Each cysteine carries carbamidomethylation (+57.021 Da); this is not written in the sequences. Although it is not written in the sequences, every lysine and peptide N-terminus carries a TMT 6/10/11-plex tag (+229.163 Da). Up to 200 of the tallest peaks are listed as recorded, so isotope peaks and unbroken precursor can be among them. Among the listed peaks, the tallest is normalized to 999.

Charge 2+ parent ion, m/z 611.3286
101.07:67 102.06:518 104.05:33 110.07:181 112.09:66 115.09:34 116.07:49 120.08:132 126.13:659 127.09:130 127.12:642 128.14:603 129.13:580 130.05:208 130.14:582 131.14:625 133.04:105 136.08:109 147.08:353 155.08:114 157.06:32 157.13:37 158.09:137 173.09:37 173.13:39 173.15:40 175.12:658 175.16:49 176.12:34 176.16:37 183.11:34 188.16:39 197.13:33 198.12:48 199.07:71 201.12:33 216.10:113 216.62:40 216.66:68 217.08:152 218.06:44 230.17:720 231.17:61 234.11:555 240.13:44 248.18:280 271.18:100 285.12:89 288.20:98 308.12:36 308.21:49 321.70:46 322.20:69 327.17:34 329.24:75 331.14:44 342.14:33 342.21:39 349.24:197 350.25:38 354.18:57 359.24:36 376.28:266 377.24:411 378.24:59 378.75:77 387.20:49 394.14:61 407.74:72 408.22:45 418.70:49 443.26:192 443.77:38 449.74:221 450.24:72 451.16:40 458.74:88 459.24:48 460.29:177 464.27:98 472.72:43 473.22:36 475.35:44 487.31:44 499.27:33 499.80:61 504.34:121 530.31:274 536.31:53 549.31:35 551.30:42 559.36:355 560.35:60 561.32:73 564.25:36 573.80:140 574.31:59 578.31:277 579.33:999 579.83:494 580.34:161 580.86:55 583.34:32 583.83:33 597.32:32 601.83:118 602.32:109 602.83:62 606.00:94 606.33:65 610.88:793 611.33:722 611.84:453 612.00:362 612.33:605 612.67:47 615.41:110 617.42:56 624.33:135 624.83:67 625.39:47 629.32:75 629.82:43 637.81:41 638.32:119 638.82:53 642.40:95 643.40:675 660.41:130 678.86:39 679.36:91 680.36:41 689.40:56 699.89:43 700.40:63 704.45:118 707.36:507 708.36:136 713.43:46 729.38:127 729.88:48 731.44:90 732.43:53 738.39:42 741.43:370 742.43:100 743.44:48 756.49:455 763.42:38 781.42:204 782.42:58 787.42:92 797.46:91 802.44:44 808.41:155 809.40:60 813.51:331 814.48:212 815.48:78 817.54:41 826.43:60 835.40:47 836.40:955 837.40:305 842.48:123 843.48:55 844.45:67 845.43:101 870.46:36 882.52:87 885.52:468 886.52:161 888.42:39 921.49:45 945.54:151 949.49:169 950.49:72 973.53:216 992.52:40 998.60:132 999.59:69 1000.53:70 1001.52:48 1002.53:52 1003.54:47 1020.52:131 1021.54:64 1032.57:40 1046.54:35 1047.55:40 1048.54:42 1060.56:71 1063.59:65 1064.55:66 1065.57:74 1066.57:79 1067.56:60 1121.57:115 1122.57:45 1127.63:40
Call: FPSPEM[Oxidation]IR
Certainty: 0.90
Lower-ranked matches: nothing close
Mods: oxidation on M6; Chemical formula: C52[13C]4H89N12[15N]O15S; Matched intensity: 34%; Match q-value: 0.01; From protein: Secretogranin-2 (Scg2, P10362); Species: Rattus norvegicus; Precursor neutral mass: 1220.643 Da; Stretches of unproven order: P2-S3, P4-E5
Peak labels: 102.06 is imm(E), 104.05 is imm(M), 112.09 is imm(R-17), 120.08 is imm(F), 126.13 is reporter, 127.12 is reporter, 128.14 is reporter, 129.13 is reporter, 130.14 is reporter, 131.14 is reporter, 158.09 is y1-17, 175.12 is y1, 176.12 is y1 iso1, 230.17 is tag ion, 231.17 is tag ion iso1, 271.18 is y2-17, 288.20 is y2, 349.24 is a1, 350.25 is a1 iso1, 377.24 is b1, 378.24 is b1 iso1, 561.32 is b3, 579.33 is precursor-64^2, 579.83 is precursor-64^2 iso1, 602.32 is precursor-18^2, 602.83 is precursor-18^2 iso1, 611.33 is precursor^2, 781.42 is y7-64, 782.42 is y7-64 iso1, 787.42 is b5, 845.43 is y7, 870.46 is b6-64, 1047.55 is b7

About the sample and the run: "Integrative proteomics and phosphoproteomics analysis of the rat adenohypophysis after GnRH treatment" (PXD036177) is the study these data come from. The material is from Rattus norvegicus. Recorded for this sample: material: adenohypophysis; multiplexed conditions: negative control and GnRH (gonadorelin) treated. The proteins had been digested by trypsin. Fragmentation by HCD; spectra measured on Q Exactive HF.